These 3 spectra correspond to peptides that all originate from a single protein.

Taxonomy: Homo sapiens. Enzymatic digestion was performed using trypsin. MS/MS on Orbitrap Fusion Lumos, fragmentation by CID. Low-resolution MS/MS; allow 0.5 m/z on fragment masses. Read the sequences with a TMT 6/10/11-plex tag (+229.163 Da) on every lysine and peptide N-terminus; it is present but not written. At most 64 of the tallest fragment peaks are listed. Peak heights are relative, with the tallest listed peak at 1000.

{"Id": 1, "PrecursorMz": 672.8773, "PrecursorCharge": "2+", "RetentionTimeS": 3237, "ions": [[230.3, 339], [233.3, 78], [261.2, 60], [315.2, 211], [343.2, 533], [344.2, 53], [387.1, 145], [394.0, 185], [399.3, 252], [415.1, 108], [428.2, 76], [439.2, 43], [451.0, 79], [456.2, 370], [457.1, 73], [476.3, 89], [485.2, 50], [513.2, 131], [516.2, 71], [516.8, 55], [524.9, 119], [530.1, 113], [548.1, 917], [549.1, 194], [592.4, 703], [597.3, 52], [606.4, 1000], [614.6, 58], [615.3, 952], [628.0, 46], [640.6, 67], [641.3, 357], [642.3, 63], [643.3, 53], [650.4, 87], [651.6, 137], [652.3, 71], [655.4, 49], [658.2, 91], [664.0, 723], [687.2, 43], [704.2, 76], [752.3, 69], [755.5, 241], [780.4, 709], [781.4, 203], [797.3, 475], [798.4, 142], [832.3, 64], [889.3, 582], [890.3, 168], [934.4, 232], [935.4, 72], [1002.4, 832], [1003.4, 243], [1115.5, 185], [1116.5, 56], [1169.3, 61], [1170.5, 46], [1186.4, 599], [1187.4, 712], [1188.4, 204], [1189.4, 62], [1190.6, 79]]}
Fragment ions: y3 (394.0), y4 (451.0), y5 (548.1), y6 (704.2), y7 (832.3), y8 (889.3), y9 (1002.4), b1 (343.2), b2 (456.2), b3 (513.2), b4 (641.3), b5 (797.3), b5^2 (399.3), b7^2 (476.3), b8^2 (524.9), b9^2 (606.4), y5-H2O (530.1), y6-NH3 (687.2), b5-NH3 (780.4), b7-NH3 (934.4), a1 (315.2), a2 (428.2), a3 (485.2), prec-H2O^2 (664.0), b2+i (457.1), y5+i (549.1), b4+i (642.3), b5-NH3+i (781.4), b5+i (798.4), y8+i (890.3), b7-NH3+i (935.4), y9+i (1003.4)
Top hit: LLGQRPGPYD (very strong, 99%)

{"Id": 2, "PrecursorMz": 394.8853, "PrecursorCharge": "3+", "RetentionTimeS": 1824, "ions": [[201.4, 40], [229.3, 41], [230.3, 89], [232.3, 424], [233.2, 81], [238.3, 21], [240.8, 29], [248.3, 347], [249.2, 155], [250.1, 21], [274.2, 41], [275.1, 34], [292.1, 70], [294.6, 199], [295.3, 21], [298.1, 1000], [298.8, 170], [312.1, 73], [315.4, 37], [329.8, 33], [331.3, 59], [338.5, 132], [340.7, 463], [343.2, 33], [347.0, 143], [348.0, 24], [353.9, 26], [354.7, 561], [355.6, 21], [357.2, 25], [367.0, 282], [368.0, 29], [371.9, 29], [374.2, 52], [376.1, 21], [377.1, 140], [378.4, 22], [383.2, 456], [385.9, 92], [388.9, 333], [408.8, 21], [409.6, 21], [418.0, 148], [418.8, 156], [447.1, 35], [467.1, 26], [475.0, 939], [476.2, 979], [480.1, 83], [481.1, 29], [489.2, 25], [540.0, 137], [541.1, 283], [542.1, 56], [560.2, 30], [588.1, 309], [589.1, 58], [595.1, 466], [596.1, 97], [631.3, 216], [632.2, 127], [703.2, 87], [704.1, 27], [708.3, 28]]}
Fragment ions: y3 (347.0), y4 (418.0), y5 (475.0), y6 (588.1), y6^2 (294.6), y7 (703.2), b1 (367.0), b2 (480.1), b3 (595.1), b3^2 (298.1), b4 (708.3), b4^2 (354.7), b5^2 (383.2), b6^2 (418.8), b7^2 (476.2), prec-H2O^3 (388.9), b1+i (368.0), b2+i (481.1), y6+i (589.1), b3+i (596.1), y7+i (704.1)
Top hit: HIDIGADGR (very strong, 99%)

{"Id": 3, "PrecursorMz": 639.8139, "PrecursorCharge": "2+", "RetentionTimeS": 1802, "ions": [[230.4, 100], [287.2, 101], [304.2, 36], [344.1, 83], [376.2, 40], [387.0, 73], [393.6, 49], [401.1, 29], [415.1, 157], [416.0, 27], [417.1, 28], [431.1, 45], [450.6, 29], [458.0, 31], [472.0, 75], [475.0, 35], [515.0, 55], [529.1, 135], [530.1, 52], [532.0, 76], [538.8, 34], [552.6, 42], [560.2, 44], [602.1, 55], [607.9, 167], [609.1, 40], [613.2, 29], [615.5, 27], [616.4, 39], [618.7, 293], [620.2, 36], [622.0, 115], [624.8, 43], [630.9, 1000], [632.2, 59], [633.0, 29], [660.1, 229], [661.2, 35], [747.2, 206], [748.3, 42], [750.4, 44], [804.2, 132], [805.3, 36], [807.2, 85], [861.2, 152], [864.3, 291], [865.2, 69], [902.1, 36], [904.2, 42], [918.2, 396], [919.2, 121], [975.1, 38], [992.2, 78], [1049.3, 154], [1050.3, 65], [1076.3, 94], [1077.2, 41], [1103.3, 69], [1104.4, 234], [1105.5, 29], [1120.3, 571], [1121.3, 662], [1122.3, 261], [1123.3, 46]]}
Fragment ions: y4 (475.0), y8 (807.2), y9 (864.3), y10 (992.2), b1 (287.2), b2 (415.1), b3 (472.0), b4 (529.1), b5 (660.1), b6 (747.2), b7 (804.2), b8 (861.2), b9 (918.2), b10 (1104.4), y2-NH3 (344.1), y3-NH3 (401.1), y4-NH3 (458.0), y6-NH3 (602.1), a2 (387.0), a5 (632.2), prec-H2O^2 (630.9), b2+i (416.0), b4+i (530.1), b5+i (661.2), b6+i (748.3), b7+i (805.3), y9+i (865.2), b9+i (919.2), b10+i (1105.5)
Top hit: GQGGMSGGGWR (very strong, 99%)

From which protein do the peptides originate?
Heterogeneous nuclear ribonucleoprotein H3 (HNRNPH3, P31942).

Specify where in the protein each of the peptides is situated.
LLGQRPGPYD (106-115), HIDIGADGR (224-232), GQGGMSGGGWR (333-343).

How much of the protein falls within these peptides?
Covered residues: 30/346 (9%).